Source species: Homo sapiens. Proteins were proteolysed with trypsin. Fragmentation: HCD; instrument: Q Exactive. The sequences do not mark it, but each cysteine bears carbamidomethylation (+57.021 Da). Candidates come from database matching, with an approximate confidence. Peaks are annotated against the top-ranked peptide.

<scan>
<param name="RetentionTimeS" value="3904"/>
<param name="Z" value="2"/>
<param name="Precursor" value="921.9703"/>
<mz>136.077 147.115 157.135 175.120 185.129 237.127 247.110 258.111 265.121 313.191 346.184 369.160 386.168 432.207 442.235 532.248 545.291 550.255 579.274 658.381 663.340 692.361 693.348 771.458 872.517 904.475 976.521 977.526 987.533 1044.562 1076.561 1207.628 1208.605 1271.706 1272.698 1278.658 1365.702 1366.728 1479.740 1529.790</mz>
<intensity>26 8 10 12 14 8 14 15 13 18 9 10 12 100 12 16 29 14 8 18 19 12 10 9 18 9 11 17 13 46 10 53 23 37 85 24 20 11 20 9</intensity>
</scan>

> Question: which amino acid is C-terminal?
R (arginine).

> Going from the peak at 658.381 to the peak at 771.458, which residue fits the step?
For a gap of 113.077, the match is leucine or isoleucine (L/I), with residue mass 113.084.

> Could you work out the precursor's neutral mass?
By the relation M = (m/z − 1.00728) × 2, M is 1841.926 Da.

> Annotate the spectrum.
y1 +R = 175.120 | y3 +PC = 432.207 | y4 +I = 545.291 | y5 +I = 658.381 | y6 +I = 771.458 | y7 +T = 872.517 | y8 +D = 987.533 | y9 +G = 1044.562 | y10 +Y = 1207.628 | y11 +A = 1278.658 | y12 +S = 1365.702 | y13 +N = 1479.740 | b2 +YT = 265.121 | b2-18 = 247.110 | b3-18 = 346.184 | a2 = 237.127 | immonium Y = 136.077

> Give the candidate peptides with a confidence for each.
YTVNSAYGDTIIIPCR, probability 0.99